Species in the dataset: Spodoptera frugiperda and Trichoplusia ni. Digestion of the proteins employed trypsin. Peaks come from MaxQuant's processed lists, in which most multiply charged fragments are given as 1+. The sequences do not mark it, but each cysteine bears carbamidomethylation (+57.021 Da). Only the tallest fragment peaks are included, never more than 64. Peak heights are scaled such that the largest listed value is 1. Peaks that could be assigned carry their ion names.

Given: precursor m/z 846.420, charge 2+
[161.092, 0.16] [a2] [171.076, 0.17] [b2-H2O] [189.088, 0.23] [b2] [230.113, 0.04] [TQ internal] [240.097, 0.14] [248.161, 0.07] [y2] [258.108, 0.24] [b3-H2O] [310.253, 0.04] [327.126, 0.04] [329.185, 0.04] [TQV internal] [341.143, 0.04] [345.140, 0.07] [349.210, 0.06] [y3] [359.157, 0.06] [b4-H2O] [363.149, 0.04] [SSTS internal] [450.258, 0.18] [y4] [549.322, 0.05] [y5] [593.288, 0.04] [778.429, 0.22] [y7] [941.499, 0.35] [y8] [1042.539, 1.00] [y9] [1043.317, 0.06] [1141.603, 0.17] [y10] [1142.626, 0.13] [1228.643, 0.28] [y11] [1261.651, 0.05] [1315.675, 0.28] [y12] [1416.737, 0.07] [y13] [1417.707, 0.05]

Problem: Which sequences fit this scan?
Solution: TSSTSSVTYTQVTTTK
Confidence in the match: very strong

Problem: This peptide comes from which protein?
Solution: Uncharacterized protein LOC113494126 isoform X1 (LOC113494126, A0A7E5VIJ3, Trichoplusia ni), residues 2488 to 2503.

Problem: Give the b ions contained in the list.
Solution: b2.